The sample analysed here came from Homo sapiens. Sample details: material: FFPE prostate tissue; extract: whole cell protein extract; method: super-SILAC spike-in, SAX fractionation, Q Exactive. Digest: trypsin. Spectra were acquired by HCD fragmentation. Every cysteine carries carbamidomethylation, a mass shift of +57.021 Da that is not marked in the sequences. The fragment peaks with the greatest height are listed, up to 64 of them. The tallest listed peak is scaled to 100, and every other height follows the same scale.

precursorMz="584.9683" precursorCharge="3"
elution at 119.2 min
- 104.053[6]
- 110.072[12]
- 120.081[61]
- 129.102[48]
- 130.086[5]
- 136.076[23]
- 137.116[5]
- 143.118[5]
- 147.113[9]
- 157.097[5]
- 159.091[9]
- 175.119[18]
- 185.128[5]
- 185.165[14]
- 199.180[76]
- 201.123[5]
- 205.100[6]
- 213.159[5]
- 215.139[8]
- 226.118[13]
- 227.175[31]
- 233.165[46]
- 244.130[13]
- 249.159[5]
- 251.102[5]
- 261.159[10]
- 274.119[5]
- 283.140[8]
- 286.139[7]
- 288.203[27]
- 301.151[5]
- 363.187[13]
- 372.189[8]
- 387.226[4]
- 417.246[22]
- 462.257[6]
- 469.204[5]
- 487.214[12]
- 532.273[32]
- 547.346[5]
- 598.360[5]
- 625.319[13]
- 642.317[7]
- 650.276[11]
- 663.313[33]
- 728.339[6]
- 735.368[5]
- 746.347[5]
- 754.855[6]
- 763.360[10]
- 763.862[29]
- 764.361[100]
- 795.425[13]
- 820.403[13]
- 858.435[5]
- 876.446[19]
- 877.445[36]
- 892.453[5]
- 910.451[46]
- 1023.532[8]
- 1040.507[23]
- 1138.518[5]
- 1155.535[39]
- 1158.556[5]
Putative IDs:
  ILAGDKN(deam)YITMDELR: almost certain
PTMs: deamidation on N7
Molecular formula: C76H125N19O26S
Explained intensity: 57%
Taxon: Homo sapiens
Assignments: 104.053 is imm M | 136.076 is imm Y | 175.119 is y1 | 185.128 is int LA | 199.180 is a2 | 215.139 is int IT | 227.175 is b2 | 244.130 is int DK | 288.203 is y2 | 301.151 is int GDK | 372.189 is int AGDK | 417.246 is y3 | 532.273 is y4 | 598.360 is b6 | 642.317 is y10²⁺ | 663.313 is y5 | 728.339 is y12²⁺ | 746.347 is y6-H2O | 754.855 is y13-H2O²⁺ | 763.862 is y13²⁺ | 764.361 is y6 | 820.403 is y14²⁺ | 858.435 is b8-H2O | 876.446 is b8 | 877.445 is y7 | 1040.507 is y8 | 1138.518 is y9-NH3 | 1155.535 is y9